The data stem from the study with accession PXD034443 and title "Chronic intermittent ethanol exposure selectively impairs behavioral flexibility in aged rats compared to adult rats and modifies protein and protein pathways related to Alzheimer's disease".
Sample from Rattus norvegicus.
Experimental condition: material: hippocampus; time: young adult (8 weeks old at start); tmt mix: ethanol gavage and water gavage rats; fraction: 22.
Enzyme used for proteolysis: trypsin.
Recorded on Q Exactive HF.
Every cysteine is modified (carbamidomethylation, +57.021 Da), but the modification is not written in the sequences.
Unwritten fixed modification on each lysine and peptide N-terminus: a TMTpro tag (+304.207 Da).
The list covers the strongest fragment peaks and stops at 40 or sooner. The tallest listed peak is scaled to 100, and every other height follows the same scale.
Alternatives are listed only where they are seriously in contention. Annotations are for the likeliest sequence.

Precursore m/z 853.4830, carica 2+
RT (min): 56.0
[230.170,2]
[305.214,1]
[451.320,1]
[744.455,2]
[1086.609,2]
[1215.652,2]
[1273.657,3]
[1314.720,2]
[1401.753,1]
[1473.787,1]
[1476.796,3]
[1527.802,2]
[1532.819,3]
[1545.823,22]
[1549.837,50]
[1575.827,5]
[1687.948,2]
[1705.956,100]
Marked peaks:
ion	m/z
y1	451.320
y8	1086.609
y9	1215.652
y10	1314.720
prec	1705.956
intact tag	305.214
Potential peptides:
* SVEAAAELSAK with a sodium ion in place of a proton (+21.982 Da); the site is not settled, probability 40%